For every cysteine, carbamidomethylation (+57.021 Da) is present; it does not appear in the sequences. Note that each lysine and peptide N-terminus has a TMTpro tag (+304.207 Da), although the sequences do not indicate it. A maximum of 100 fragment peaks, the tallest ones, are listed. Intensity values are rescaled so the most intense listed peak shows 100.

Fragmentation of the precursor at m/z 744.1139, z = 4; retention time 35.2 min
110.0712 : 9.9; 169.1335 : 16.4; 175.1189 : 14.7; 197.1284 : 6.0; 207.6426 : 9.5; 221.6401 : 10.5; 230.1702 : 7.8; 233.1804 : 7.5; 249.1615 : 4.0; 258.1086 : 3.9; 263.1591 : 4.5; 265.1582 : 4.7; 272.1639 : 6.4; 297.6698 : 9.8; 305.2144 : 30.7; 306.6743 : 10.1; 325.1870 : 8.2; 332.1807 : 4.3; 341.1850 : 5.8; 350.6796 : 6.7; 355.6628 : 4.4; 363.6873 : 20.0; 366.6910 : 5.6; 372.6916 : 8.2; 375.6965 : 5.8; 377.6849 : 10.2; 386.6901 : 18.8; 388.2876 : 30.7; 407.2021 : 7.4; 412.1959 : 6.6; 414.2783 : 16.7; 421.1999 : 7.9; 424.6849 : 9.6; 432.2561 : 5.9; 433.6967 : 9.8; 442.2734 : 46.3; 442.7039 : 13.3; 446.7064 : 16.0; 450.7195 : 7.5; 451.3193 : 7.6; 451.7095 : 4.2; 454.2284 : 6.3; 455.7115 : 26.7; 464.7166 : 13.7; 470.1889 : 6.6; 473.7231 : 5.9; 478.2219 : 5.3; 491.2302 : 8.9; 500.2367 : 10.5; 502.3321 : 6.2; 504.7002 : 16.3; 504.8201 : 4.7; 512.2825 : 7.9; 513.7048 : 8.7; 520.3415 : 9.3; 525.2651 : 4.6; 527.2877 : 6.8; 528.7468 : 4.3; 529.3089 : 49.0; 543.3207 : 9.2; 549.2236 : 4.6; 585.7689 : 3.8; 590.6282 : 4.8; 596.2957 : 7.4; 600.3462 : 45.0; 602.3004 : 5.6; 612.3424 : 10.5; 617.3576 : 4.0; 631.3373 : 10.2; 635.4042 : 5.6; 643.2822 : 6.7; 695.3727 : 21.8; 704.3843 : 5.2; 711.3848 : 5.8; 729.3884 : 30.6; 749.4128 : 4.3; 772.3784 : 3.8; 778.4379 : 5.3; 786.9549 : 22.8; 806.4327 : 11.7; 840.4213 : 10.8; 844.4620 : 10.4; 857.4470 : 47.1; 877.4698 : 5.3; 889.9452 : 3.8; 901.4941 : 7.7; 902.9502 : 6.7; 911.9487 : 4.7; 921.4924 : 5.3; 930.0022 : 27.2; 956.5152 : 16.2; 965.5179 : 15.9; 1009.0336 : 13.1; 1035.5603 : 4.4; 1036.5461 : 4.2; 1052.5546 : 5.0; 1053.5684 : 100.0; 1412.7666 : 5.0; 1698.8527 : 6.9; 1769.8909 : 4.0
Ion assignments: 175.1189 y(1)+ | 432.2561 y(4)+ | 529.3089 y(5)+ | 265.1582 y(5)++ | 600.3462 y(6)+ | 729.3884 y(7)+ | 857.4470 y(8)+ | 956.5152 y(9)+ | 1053.5684 y(10)+ | 527.2877 y(10)++ | 786.9549 y(12)++ | 844.4620 y(13)++ | 901.4941 y(14)++ | 930.0022 y(15)++ | 965.5179 y(16)++ | 1009.0336 y(17)++ | 1052.5546 y(18)++ | 442.2734 b(1)+ | 221.6401 b(1)++ | 543.3207 b(2)+ | 272.1639 b(2)++ | 355.6628 b(3)++ | 512.2825 y(5)-NH3+ | 711.3848 y(7)-H2O+ | 840.4213 y(8)-NH3+ | 1035.5603 y(10)-H2O+ | 1036.5461 y(10)-NH3+ | 778.4379 y(12)-NH3++ | 921.4924 y(15)-NH3++ | 263.1591 b(2)-H2O++ | 612.3424 b(3)-H3PO4+ | 306.6743 b(3)-H3PO4++ | 772.3784 b(4)-H3PO4+ | 386.6901 b(4)-H3PO4++ | 470.1889 b(5)-H2O++ | 473.7231 b(6)-H3PO4++ | 513.7048 b(6)-H2O++ | 549.2236 b(7)-H2O++ | 911.9487 b(12)-H3PO4++ | 414.2783 a(1)+ | 169.1335 int(PV-CO) | 197.1284 int(PV) | 258.1086 int(QE) | 325.1870 int(PVQ) | 454.2284 int(PVQE) | 502.3321 int(SK-H2O) | 520.3415 int(SK) | 525.2651 int(PVQEA) | 749.4128 int(NDSK) | 110.0712 immonium H | 305.2144 intact tag
Assignment: HTS[Phospho]CSSAGNDSKPVQEAPSVAR (0.98)
Modified residues: phosphorylation on S3; Formula: C107[13C]14H200N33[15N]4O45PS; Error: -1.5 ppm; Bonds covered: 18 of 21; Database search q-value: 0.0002; Protein: Stromal interaction molecule 2 (STIM2, Q9P246); Protein positions: 695-716; Neutral mass: 2972.426 Da; Residues whose order the peaks leave open: S11-K12, S19-A21

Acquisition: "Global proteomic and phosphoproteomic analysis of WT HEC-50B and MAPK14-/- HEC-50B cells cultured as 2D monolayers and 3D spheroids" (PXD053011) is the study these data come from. The sample comes from Homo sapiens. Sample conditions: strain: HEC-50B; material: cells; time: 12 days culture; extract: phosphopeptides (Fe-NTA enrichment); mixed conditions: wild type and MAPK14 knockout, 2D monolayer and 3D spheroid; fraction: 1. Digestion enzyme: trypsin. MS/MS on Orbitrap Exploris 480, fragmentation by HCD.